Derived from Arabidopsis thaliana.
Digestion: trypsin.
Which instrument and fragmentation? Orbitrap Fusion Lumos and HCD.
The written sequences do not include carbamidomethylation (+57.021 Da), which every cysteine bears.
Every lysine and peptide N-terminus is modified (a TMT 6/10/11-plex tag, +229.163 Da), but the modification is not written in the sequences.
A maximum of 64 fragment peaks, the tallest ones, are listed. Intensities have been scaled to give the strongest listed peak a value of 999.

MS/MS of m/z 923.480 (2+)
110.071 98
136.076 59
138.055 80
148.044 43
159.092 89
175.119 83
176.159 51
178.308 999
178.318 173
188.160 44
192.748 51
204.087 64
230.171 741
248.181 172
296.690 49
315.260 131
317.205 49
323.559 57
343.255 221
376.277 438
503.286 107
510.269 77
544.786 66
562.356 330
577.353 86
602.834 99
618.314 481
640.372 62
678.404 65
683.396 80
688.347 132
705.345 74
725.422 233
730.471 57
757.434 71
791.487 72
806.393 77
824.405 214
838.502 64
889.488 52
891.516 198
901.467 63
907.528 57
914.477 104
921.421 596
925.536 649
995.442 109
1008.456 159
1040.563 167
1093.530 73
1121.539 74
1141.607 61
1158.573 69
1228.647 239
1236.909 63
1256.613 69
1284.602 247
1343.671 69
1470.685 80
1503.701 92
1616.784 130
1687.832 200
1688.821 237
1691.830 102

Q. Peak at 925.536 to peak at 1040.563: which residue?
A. The interval measures 115.027 and matches asparagine (N) with deamidation, residue mass 115.027.

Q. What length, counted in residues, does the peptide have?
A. The peptide is 11 residues long.

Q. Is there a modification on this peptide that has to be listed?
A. Yes, list deamidation on N6.

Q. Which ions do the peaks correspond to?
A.
376.277 y1 +K
562.356 y2 +W
725.422 y3 +Y
838.502 y4 +L
925.536 y5 +S
1040.563 y6 +N[Deamidated]
1141.607 y7 +T
1228.647 y8 +S
1343.671 y9 +D
1503.701 y10 +C
343.255 b1 +L
503.286 b2 +C
618.314 b3 +D
705.345 b4 +S
806.393 b5 +T
921.421 b6 +N[Deamidated]
1008.456 b7 +S
1121.539 b8 +L
1284.602 b9 +Y
1470.685 b10 +W
907.528 y5-H2O
315.260 a1
1256.613 a9
914.477 p-H2O^2+
136.076 immonium Y
159.092 immonium W
230.171 cleaved tag

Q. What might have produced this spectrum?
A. LCDSTN[Deamidated]SLYWK
Confidence: 99%

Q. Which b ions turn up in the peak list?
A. b1, b2, b3, b4, b5, b6, b7, b8, b9 and b10.

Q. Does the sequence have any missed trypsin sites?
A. There are none.

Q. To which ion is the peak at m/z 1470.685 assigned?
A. m/z 1470.685, ion b10, the first 10 residues (LCDSTNSLYW), charge 1+.